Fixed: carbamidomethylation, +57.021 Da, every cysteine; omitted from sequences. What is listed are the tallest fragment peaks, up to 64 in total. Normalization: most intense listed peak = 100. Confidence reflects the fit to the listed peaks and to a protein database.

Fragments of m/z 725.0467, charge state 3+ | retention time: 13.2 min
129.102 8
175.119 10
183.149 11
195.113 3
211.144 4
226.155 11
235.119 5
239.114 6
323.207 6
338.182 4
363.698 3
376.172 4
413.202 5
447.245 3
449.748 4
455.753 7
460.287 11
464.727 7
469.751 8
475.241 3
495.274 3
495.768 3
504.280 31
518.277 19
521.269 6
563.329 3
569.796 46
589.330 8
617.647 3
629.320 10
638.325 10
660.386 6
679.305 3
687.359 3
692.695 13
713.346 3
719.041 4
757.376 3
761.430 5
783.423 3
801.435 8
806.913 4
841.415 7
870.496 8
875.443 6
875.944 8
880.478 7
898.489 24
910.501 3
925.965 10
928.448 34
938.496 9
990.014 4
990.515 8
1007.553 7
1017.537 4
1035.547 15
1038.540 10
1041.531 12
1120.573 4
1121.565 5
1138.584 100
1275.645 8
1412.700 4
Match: PPKTHVTHHPISDHEATLR
P(correct): 0.50
Also possible: PPKTHVTHHPLSDHEATLR, probability 0.50
Fragment annotation (top candidate): 175.119 (y1) | 183.149 (int. PI-CO) | 195.113 (b2) | 211.144 (int. PI) | 226.155 (int. PK) | 235.119 (int. HP) | 239.114 (int. TH) | 323.207 (b3) | 338.182 (int. THV) | 363.698 (y6^2) | 376.172 (int. THH) | 413.202 (int. PISD) | 449.748 (b8^2) | 460.287 (y4) | 464.727 (y8^2) | 475.241 (int. HVTH) | 518.277 (b9^2) | 521.269 (y9^2) | 563.329 (int. PKTHV) | 569.796 (y10^2) | 589.330 (y5) | 617.647 (y16^3) | 629.320 (y11-H2O^2) | 638.325 (y11^2) | 660.386 (b6) | 679.305 (int. PISDHE) | 692.695 (y18^3) | 719.041 (p-H2O^3) | 757.376 (y13^2) | 761.430 (b7) | 806.913 (y14^2) | 841.415 (y7) | 870.496 (a8) | 875.443 (y15^2) | 875.944 (y15^2 M+1) | 880.478 (b8-H2O) | 898.489 (b8) | 925.965 (y16^2) | 928.448 (y8) | 990.014 (y17^2) | 990.515 (y17^2 M+1) | 1007.553 (a9) | 1017.537 (b9-H2O) | 1035.547 (b9) | 1038.540 (y18^2) | 1041.531 (y9) | 1120.573 (y10-H2O) | 1121.565 (y10-NH3) | 1138.584 (y10) | 1275.645 (y11) | 1412.700 (y12)

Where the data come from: Organism(s): Homo sapiens. Conditions of this sample: clinical group: histologically normal; time: adult; material: natural killer cells; extract: basic reversed-phase peptide fractionation; method: basic reversed-phase fractionation, LTQ Orbitrap Elite; fraction: 21. The method of fragmentation was HCD.